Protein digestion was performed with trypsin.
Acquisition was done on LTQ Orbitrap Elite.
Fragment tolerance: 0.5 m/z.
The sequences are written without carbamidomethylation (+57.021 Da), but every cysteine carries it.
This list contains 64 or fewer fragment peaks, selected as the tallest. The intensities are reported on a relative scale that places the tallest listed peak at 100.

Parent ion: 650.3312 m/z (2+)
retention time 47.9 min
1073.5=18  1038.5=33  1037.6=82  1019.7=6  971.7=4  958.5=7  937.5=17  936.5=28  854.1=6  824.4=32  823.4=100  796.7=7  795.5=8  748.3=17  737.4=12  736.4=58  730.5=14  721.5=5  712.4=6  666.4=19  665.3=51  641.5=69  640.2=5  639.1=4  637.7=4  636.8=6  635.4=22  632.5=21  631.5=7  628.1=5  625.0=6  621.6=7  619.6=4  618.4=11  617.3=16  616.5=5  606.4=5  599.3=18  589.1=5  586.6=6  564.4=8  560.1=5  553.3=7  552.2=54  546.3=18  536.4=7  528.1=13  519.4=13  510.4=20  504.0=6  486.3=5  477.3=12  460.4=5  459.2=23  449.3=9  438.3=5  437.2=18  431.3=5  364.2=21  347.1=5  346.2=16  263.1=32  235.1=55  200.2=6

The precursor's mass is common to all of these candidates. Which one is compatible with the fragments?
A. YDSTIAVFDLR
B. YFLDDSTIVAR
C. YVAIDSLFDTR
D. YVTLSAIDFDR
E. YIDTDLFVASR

Choice D (YVTLSAIDFDR).

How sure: 0.99
Peak annotations: 823.4 (y7) | 1037.6 (y9) | 641.5 (parent-H2O++) | 736.4 (y6) | 235.1 (a2) | 552.2 (y4) | 665.3 (y5) | 1038.5 (y9 isotope) | 263.1 (b2) | 824.4 (y7 isotope) | 936.5 (y8) | 459.2 (b4-H2O) | 635.4 (b6) | 364.2 (b3) | 510.4 (y9-H2O++) | 666.4 (y5 isotope) | 546.3 (b5-H2O) | 437.2 (y3) | 937.5 (y8 isotope) | 617.3 (b6-H2O) | 346.2 (b3-H2O) | 730.5 (b7-H2O) | 519.4 (y9++) | 477.3 (b4) | 737.4 (y6 isotope) | 449.3 (a4) | 564.4 (b5) | 553.3 (y4 isotope) | 460.4 (b4-H2O isotope) | 438.3 (y3 isotope)